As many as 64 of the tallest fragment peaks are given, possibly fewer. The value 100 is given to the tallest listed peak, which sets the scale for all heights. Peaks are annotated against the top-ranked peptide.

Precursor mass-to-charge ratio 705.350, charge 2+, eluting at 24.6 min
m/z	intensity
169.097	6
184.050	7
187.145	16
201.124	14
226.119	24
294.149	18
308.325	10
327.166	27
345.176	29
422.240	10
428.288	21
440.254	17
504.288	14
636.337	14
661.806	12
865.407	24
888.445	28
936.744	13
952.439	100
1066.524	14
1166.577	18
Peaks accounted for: y2 at 294.149, y6 at 636.337, y8 at 865.407, y9 at 952.439, y11 at 1166.577, b4 at 345.176, y9-CH4SO at 888.445, b3-H2O at 226.119, b4-H2O at 327.166, b5-H2O at 440.254, int VT at 201.124
Peptide: GSVTISNDGATIM(+15.99)K
How sure: 90%
Could also be: none in contention
Modifications: oxidation on M13
Formula: C57H100N16O23S
Theoretical neutral mass: 1408.6868 Da
Explained intensity: 72%
Cleavages seen: 6 of 13
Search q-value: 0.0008

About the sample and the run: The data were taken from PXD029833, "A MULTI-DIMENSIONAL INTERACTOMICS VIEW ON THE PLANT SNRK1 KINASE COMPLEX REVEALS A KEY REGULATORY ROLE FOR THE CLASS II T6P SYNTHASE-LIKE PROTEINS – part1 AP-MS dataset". Organism of origin: Arabidopsis thaliana. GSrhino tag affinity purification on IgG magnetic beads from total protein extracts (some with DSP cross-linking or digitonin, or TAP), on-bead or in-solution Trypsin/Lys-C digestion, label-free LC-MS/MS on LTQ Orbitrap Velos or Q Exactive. The protease used was trypsin.